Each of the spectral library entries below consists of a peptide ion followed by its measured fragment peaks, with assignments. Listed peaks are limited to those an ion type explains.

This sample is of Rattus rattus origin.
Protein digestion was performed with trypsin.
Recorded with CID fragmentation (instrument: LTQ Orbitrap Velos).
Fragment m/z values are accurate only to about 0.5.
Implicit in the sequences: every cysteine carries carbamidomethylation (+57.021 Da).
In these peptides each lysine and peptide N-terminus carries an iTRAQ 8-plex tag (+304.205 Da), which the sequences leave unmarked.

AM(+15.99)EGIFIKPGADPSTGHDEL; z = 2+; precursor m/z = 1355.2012
652.37 54 b3
671.35 36 y6
758.44 85 y7
759.42 36 y7 M+1
822.45 81 b5
837.42 146 y8-H2O
838.42 55 y8-H2O M+1
855.45 999 y8
856.45 364 y8 M+1
935.46 51 y15-H2O^2+
969.48 111 b6
970.59 63 b6 M+1
1082.60 136 b7
1083.67 73 b7 M+1
1177.50 91 y12-H2O
1195.55 477 y12
1196.55 199 y12 M+1
1225.39 121 b18^2+
1486.76 45 a8
1496.89 35 b8-H2O
1514.88 439 b8
1515.81 243 b8 M+1
1627.74 146 y13
1628.81 95 y13 M+1
1739.96 40 b11
1740.79 56 y14
1741.91 58 y14 M+1
1854.96 838 b12
1856.01 725 b12 M+1
1888.03 54 y15
Assignment confidence: near certain

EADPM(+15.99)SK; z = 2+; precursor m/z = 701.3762
434.42 147 b1 or y1-NH3
451.47 42 y1
505.39 72 b2
538.41 59 y2
539.45 18 y2 M+1
602.40 25 b3-H2O
620.44 999 b3
621.42 190 b3 M+1
717.60 35 b4
764.59 36 y4-H2O
782.56 553 y4
783.53 165 y4 M+1
864.49 32 b5
897.60 32 y5
968.63 68 y6
969.62 35 y6 M+1
Assignment confidence: near certain

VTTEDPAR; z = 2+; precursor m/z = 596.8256
175.06 72 y1
325.26 50 y3-H2O
343.28 915 y3
376.31 34 a1
404.34 178 b1
405.38 25 b1 M+1
458.24 61 y4
487.36 20 b2-H2O
505.32 20 b2
688.44 31 y6
689.34 18 y6 M+1
735.47 52 b4
736.46 16 b4 M+1
789.43 235 y7
790.42 58 y7 M+1
832.55 25 b5-H2O
850.50 999 b5
851.48 263 b5 M+1
Assignment confidence: near certain

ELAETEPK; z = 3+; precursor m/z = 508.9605
274.70 230 y2^2+
374.25 35 b4^2+
415.81 146 b5-H2O^2+
433.32 27 y1-H2O
451.40 118 y1
452.43 22 y1 M+1
480.32 920 b6-H2O^2+
547.33 146 b2
548.39 999 y2
549.37 80 y2 M+1
618.41 75 b3
619.50 16 b3 M+1
659.52 36 y3-H2O
747.46 97 b4
830.52 34 b5-H2O
848.51 35 b5
977.58 136 b6
Assignment confidence: near certain

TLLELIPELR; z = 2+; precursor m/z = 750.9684
271.26 68 y2-NH3
288.30 941 y2
406.35 264 b1
491.39 81 a2
497.30 272 y4-NH3
498.34 73 y4-NH3 M+1
501.37 256 b2-H2O
514.32 921 y4
515.31 218 y4 M+1
519.38 296 b2
520.41 72 b2 M+1
604.43 127 a3
614.50 91 b3-H2O
627.42 371 y5
628.43 93 y5 M+1
632.47 378 b3
633.47 93 b3 M+1
761.56 453 b4
762.61 130 b4 M+1
846.67 53 a5
851.58 89 y7-H2O
869.59 745 y7
870.59 326 y7 M+1
874.66 664 b5
875.64 270 b5 M+1
959.75 56 a6
969.72 154 b6-H2O
970.74 64 b6-H2O M+1
982.70 667 y8
983.67 311 y8 M+1
987.74 999 b6
988.73 383 b6 M+1
1095.73 676 y9
1096.74 335 y9 M+1
1195.70 54 b8-H2O
1213.78 338 b8
1214.74 199 b8 M+1
Assignment confidence: near certain